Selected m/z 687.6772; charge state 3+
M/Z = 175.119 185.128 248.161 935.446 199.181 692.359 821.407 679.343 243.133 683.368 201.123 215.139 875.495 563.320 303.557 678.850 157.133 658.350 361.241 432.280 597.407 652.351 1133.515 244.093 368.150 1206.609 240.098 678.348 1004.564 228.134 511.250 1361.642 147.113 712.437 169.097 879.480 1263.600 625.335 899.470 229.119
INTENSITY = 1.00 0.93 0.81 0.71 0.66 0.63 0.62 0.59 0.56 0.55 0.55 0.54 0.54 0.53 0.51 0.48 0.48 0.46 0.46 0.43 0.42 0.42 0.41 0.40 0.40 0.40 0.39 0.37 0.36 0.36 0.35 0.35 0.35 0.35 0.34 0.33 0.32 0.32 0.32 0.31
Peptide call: LALEQQVENTNEEMALTK, probability 0.99
Modifications: none
Chemical formula: C86H145N23O33S
Theoretical neutral mass: 2060.0096 Da
Explained intensity: 38%
Source protein: A-kinase anchoring protein 9 (AKAP9, A0A3Q1MK49)
Residues: 2538-2555
Taxon: Bos taurus
Measured neutral mass: 2060.010 Da
Order taken from the database: L1-A2, L3-Q6, V7-T10
Peak labels: y1 = 147.113, a2 = 157.133, b2 = 185.128, y2 = 248.161, y3 = 361.241, y4 = 432.280, y5 = 563.320, b6 = 683.368, y6 = 692.359, y7 = 821.407, y8 = 935.446, y10-NH3 = 1133.515, y12-NH3 = 1361.642

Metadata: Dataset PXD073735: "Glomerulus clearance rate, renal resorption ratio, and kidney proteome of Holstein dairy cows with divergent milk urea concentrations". This one is from Bos taurus. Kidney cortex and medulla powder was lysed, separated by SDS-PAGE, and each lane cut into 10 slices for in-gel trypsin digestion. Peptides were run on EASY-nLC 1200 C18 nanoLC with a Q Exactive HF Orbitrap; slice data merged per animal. Experimental condition: strain: German Holstein; material: kidney cortex and medulla; medium: total mixed ration, 15% crude protein. Enzymatic digestion was performed using trypsin. The data come from Q Exactive HF.